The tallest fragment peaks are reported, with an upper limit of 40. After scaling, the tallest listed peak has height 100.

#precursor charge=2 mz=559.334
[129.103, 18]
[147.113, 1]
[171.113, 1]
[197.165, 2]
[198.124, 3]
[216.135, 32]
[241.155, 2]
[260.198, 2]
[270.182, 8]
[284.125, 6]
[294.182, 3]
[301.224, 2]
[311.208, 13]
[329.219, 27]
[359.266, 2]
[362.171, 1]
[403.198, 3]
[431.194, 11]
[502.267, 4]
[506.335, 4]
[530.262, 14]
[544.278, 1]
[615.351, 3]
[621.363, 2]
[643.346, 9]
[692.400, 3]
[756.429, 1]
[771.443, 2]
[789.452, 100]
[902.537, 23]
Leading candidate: SKIPADFVLK, very strong
Molecular formula: C53H88N12O14; Theoretical neutral mass: 1116.6543 Da; Backbone bonds with an ion: 8 of 9; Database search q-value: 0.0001; Observed mass: 1116.653 Da; Order taken from the database: S1-K2
Peak assignments:
129.103 y1-H2O
147.113 y1
198.124 b2-H2O
216.135 b2
260.198 y2
284.125 internal PAD
301.224 a3
311.208 b3-H2O
329.219 b3
359.266 y3
362.171 internal DFV
431.194 internal PADF
506.335 y4
530.262 internal PADFV
621.363 y5
643.346 internal PADFVL
692.400 y6
771.443 y7-H2O
789.452 y7
902.537 y8

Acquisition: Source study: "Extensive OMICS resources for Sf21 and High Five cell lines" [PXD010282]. The study's record names Spodoptera frugiperda and Trichoplusia ni. Cleavage enzyme: trypsin. Peaks come from MaxQuant's processed lists, in which most multiply charged fragments are given as 1+.